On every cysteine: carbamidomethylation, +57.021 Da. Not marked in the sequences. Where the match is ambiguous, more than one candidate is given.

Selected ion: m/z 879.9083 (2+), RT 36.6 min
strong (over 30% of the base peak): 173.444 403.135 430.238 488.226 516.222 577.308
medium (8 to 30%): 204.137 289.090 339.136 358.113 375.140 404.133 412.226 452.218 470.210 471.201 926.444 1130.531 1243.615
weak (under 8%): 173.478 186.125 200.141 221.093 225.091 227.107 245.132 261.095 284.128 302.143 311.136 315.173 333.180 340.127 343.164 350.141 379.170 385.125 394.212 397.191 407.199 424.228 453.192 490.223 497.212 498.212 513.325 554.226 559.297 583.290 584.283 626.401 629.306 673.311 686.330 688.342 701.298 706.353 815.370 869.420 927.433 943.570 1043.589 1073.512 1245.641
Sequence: [Acetyl]-MDNILGFGYEFPEGK
How sure: strong
Formula: C81H115N17O25S | Theoretical neutral mass: 1757.7971 Da | Precursor error: +2.8 ppm | Share of listed intensity explained: 69% | Backbone bonds with an ion: 12 of 14 | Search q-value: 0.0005 | Source protein: YARHG domain-containing protein (HMPREF0397_1238, D5RDF3) | Position in protein: 284-298 | Species: Fusobacterium nucleatum | Neutral mass: 1757.802 Da
Ion assignments: y2-H2O+ = 186.125 | y2+ = 204.137 | PE internal = 227.107 | FP internal = 245.132 | a2+ = 261.095 | PEG internal = 284.128 | b2+ = 289.090 | y3-H2O+ = 315.173 | y3+ = 333.180 | GYE internal = 350.141 | a3+ = 375.140 | b3-H2O+ = 385.125 | b3+ = 403.135 | y4-H2O+ = 412.226 | y4+ = 430.238 | a4+ = 488.226 | FGYE internal = 497.212 | b4-H2O+ = 498.212 | b4+ = 516.222 | y5-H2O+ = 559.297 | y5+ = 577.308 | b5+ = 629.306 | b6+ = 686.330 | y6-H2O+ = 688.342 | y6+ = 706.353 | y7+ = 869.420 | y8+ = 926.444 | y9+ = 1073.512 | y10+ = 1130.531 | y11+ = 1243.615

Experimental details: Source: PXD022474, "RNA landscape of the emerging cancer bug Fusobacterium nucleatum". Sample organism: Fusobacterium nucleatum subsp. nucleatum ATCC 23726. Sample details: strain: ATCC 23726. For digestion, trypsin was used. Setup: Orbitrap Fusion, HCD.